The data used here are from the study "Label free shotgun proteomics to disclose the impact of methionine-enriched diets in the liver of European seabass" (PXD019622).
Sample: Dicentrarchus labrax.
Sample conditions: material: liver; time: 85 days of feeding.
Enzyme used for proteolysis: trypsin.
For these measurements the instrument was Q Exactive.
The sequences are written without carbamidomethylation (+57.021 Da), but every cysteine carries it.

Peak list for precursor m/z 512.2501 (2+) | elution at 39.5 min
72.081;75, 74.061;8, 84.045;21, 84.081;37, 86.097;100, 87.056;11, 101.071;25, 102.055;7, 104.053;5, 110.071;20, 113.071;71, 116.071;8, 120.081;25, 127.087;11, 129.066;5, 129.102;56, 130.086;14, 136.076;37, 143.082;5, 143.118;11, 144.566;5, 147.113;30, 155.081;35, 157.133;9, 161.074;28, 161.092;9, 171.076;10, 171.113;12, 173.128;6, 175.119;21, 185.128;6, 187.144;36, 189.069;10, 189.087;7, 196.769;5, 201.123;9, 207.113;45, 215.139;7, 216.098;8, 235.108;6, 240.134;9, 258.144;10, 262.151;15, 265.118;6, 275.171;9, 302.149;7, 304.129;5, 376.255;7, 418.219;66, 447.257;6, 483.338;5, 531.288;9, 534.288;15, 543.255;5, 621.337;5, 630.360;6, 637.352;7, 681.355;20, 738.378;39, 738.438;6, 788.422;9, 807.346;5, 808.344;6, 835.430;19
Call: GMPGFSTAQK - near certain
Mods: none; Chemical formula: C44H70N12O14S; Intensity explained: 39%; Backbone bonds with an ion: 7 of 9; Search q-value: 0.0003; Neutral mass: 1022.486 Da
Fragment assignments: {"147.113": "y1", "275.171": "y2", "447.257": "y4", "534.288": "y5", "681.355": "y6", "738.378": "y7", "835.430": "y8", "418.219": "y8 2+", "189.069": "b2", "129.102": "y1-H2O", "130.086": "y1-NH3", "258.144": "y2-NH3", "161.074": "a2", "302.149": "int PGF", "74.061": "imm. T", "84.045": "imm. Q-NH3", "84.081": "imm. K-NH3", "101.071": "imm. Q", "104.053": "imm. M", "120.081": "imm. F"}